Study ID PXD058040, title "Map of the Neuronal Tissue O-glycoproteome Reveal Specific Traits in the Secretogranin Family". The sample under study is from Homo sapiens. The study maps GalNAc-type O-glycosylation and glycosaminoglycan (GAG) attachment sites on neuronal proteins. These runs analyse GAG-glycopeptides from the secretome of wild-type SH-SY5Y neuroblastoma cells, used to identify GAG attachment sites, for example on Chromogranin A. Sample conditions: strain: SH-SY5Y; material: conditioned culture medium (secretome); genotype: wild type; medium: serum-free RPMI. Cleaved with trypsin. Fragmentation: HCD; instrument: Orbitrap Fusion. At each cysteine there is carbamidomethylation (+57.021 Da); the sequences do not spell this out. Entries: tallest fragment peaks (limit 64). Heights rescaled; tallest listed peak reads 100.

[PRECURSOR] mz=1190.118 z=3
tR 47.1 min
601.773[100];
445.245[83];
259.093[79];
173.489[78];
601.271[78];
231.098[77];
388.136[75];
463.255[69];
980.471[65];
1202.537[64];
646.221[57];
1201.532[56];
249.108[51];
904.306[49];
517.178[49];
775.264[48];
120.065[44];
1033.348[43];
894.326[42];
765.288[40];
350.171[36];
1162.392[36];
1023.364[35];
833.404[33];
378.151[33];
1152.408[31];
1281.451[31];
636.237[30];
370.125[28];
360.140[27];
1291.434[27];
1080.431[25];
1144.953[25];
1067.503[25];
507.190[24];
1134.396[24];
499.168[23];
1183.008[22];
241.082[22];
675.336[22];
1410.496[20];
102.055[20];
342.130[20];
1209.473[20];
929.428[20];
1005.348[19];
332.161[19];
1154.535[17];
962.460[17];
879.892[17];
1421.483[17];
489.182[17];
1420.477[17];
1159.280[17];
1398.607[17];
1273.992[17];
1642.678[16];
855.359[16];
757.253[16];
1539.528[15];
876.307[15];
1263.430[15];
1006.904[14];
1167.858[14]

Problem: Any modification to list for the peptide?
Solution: Modifications to report: none.

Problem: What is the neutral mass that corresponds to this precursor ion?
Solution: A neutral mass of 3567.332 Da follows from (m/z − 1.00728) × 3.

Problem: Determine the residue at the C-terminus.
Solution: Threonine, i.e. T.

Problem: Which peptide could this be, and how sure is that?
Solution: VYSLPDGTFSSDEDEEEEEEEEEEEEEEET, very strong

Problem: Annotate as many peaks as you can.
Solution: y1-H2O = 102.055, y1 = 120.065, y2-H2O = 231.098, int(EE-H2O) = 241.082, y2 = 249.108, int(EE) = 259.093, b3-H2O = 332.161, b3 = 350.171, y3-H2O = 360.140, int(EEE-H2O) = 370.125, y3 = 378.151, int(EEE) = 388.136, b4-H2O = 445.245, b4 = 463.255, y4-H2O = 489.182, y4 = 507.190, int(EEEE) = 517.178, y5 = 636.237, b6 = 675.336, b8 = 833.404, y7-H2O = 876.307, y7 = 894.326, b9-H2O = 962.460, b9 = 980.471, y8-H2O = 1005.348, y8 = 1023.364, b10 = 1067.503, y9-H2O = 1134.396, y9 = 1152.408, b11 = 1154.535, y10-H2O = 1263.430, y10 = 1281.451, b13 = 1398.607, y11 = 1410.496, y12 = 1539.528, b15 = 1642.678

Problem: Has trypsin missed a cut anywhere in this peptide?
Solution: The peptide contains none.

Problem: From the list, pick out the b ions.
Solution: b3, b4, b6, b8, b9, b10, b11, b13 and b15.

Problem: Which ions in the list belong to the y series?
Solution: y1, y2, y3, y4, y5, y7, y8, y9, y10, y11 and y12.

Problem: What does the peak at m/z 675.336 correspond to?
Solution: m/z 675.336 represents b6, namely the first 6 residues (VYSLPD), charge 1+.